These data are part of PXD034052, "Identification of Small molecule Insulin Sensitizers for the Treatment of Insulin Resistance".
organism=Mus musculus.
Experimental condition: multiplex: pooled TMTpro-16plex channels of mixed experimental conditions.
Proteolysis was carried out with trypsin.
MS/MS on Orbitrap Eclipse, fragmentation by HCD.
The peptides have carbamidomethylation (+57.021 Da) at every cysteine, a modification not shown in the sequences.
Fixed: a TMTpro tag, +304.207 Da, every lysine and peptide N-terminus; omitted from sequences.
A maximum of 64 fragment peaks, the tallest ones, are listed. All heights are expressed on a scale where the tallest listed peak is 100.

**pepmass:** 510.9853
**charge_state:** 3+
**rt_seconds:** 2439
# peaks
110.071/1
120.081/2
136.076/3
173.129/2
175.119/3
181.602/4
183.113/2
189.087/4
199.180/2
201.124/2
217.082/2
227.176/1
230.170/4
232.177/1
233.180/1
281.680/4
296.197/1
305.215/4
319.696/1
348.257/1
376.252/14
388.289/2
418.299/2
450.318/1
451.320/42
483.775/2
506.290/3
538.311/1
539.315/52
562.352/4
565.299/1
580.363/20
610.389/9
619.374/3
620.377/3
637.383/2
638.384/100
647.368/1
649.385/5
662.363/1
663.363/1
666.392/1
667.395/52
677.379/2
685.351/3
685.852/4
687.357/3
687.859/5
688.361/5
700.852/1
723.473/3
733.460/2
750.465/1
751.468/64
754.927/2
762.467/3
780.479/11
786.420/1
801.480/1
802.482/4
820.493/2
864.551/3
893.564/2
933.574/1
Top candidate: AYVLLSEK
Reliability: 0.99
PTMs: only the fixed ones
Molecular formula: C59[13C]14H121N11[15N]4O19
Theoretical neutral mass: 1529.9314 Da
Precursor error: +1.7 ppm
Explained intensity: 85%
Cleavages seen: 7 of 7
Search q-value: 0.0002
Taxon: Mus musculus
Stretches of unproven order: none
What each peak is: {"Y immonium": 136.08, "int LS-CO": 173.13, "int LS-H2O": 183.11, "int SE-CO": 189.09, "int LL-CO": 199.18, "int LS": 201.12, "int SE": 217.08, "int LL": 227.18, "y2-H2O++": 281.68, "tag ion": 305.22, "a1+": 348.26, "b1+": 376.25, "y1+": 451.32, "b2+": 539.32, "y2-H2O+": 562.35, "y2+": 580.36, "a3+": 610.39, "b3-H2O+": 620.38, "b3+": 638.38, "y3-H2O+": 649.39, "y3+": 667.40, "a4+": 723.47, "b4-H2O+": 733.46, "b4+": 751.47, "y4-H2O+": 762.47, "y4+": 780.48, "b5+": 864.55, "y5+": 893.56, "b6-H2O+": 933.57}